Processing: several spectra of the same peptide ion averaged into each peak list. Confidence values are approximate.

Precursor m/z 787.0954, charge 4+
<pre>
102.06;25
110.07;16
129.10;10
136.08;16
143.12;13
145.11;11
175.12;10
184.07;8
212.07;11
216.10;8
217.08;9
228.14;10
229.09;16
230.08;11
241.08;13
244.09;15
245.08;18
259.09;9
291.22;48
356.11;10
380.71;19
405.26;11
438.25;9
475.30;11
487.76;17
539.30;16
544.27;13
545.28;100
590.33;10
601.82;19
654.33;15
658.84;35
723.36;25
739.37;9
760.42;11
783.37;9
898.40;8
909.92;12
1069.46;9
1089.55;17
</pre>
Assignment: [iTRAQ4plex]-K[iTRAQ4plex]NNDVDDINEEEDEEGNDEDTM[Oxidation]K[iTRAQ4plex] [0.99]
Modifications: an iTRAQ 4-plex tag on the N-terminus, an iTRAQ 4-plex tag on K1, oxidation on M22 and an iTRAQ 4-plex tag on K23
Elemental formula: C116[13C]9H197N32[15N]3O57S
Marked peaks:
<pre>
102.06;25 [imm E]
110.07;16 [none]
129.10;10 [none]
136.08;16 [none]
143.12;13 [none]
145.11;11 [tag ion]
175.12;10 [none]
184.07;8 [none]
212.07;11 [none]
216.10;8 [NE-CO internal]
217.08;9 [DT internal]
228.14;10 [IN internal]
229.09;16 [NN internal]
230.08;11 [ND internal]
241.08;13 [EE-H2O internal]
244.09;15 [NE internal]
245.08;18 [ED internal]
259.09;9 [EE internal]
291.22;48 [y1]
356.11;10 [none]
380.71;19 [b4^2]
405.26;11 [none]
438.25;9 [y2]
475.30;11 [y3-CH4SO]
487.76;17 [b6^2]
539.30;16 [y3]
544.27;13 [none]
545.28;100 [b7^2]
590.33;10 [y4-CH4SO]
601.82;19 [b8^2]
654.33;15 [y4]
658.84;35 [b9^2]
723.36;25 [b10^2]
739.37;9 [none]
760.42;11 [b4]
783.37;9 [y5]
898.40;8 [y6]
909.92;12 [b13^2]
1069.46;9 [y8]
1089.55;17 [b7]
</pre>

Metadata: Species: Plasmodium falciparum. Peptide fragmentation: HCD.